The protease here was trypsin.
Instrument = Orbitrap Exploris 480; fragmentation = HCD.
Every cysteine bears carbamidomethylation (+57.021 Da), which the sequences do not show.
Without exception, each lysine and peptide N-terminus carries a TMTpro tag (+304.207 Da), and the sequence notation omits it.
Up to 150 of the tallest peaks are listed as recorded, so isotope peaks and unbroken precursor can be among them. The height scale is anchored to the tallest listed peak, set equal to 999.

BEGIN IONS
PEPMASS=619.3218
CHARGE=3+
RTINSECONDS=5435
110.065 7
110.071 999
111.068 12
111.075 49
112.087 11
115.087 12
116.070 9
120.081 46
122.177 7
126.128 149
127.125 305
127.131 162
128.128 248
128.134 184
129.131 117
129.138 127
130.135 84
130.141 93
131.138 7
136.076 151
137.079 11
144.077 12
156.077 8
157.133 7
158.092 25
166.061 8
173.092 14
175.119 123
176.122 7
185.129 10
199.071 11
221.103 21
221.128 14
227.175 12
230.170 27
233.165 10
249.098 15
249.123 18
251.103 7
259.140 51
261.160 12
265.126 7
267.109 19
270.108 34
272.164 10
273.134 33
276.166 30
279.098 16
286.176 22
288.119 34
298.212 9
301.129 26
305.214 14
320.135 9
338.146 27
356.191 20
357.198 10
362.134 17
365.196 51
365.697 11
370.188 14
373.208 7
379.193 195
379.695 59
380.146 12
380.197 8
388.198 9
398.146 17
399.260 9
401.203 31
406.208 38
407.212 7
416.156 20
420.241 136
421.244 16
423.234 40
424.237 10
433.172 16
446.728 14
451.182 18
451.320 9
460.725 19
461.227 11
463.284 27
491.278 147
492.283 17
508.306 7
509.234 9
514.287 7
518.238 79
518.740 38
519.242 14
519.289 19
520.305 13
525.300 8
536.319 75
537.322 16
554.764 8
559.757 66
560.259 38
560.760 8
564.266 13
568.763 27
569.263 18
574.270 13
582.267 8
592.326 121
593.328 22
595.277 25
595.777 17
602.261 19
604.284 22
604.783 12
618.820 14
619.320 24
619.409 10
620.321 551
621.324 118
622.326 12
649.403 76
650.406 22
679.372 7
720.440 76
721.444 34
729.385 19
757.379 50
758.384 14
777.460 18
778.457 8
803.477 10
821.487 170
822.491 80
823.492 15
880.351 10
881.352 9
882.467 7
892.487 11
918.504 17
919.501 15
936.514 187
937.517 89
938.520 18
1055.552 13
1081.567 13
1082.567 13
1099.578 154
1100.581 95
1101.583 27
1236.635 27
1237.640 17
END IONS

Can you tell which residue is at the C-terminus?
Arginine, symbol R.

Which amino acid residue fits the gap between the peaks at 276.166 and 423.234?
That is a gap of 147.068, so it matches phenylalanine (F) (residue mass 147.068).

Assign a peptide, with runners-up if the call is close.
DAEHYDTAILFTR
Confidence: confident, 99%

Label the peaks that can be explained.
175.119 y1
276.166 y2
423.234 y3
536.319 y4
649.403 y5
720.440 y6
821.487 y7
936.514 y8
1099.578 y9
1236.635 y10
420.241 b1
491.278 b2
757.379 b4
379.193 b4^2+
460.725 b5^2+
518.238 b6^2+
568.763 b7^2+
604.284 b8^2+
158.092 y1-17
259.140 y2-17
406.208 y3-17
519.289 y4-17
803.477 y7-18
918.504 y8-18
1081.567 y9-18
370.188 b4-18^2+
509.234 b6-18^2+
559.757 b7-18^2+
595.277 b8-18^2+
463.284 a2
592.326 a3
729.385 a4
619.320 parent^3+
157.133 int AI-28
173.092 int TA
185.129 int AI
221.128 int FT-28
227.175 int IL
233.165 int LF-28
249.098 int EH-18
249.123 int FT
251.103 int YD-28
261.160 int LF
267.109 int EH
270.108 int DTA-18
273.134 int HY-28
279.098 int YD
286.176 int TAI
288.119 int DTA
298.212 int AIL
301.129 int HY
320.135 int AEH-18
338.146 int AEH
362.134 int YDT-18
380.146 int YDT
399.260 int TAIL
401.203 int DTAI
416.156 int HYD
451.182 int YDTA
110.071 Imm-H
112.087 Imm-R-17
120.081 Imm-F
136.076 Imm-Y
305.214 intact tag
126.128 reporter ion
127.125 reporter ion
127.131 reporter ion
128.128 reporter ion
128.134 reporter ion
129.131 reporter ion
129.138 reporter ion
130.135 reporter ion
130.141 reporter ion
131.138 reporter ion
111.075 Imm-H isotope
137.079 Imm-Y isotope
176.122 y1 isotope
379.695 b4^2+ isotope
380.197 b4^2+ 2nd isotope
407.212 y3-17 isotope
421.244 b1 isotope
424.237 y3 isotope
461.227 b5^2+ isotope
492.283 b2 isotope
518.740 b6^2+ isotope
519.242 b6^2+ 2nd isotope
537.322 y4 isotope
560.259 b7-18^2+ isotope
560.760 b7-18^2+ 2nd isotope
569.263 b7^2+ isotope
593.328 a3 isotope
595.777 b8-18^2+ isotope
604.783 b8^2+ isotope
650.406 y5 isotope
721.444 y6 isotope
758.384 b4 isotope
822.491 y7 isotope
823.492 y7 2nd isotope
919.501 y8-18 isotope
937.517 y8 isotope
938.520 y8 2nd isotope
1082.567 y9-18 isotope
1100.581 y9 isotope
1101.583 y9 2nd isotope
1237.640 y10 isotope

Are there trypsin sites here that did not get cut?
No site was missed.

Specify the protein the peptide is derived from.
A disintegrin and metalloproteinase with thrombospondin motifs 1 (ADAMTS1, Q9UHI8), residues 346 to 358.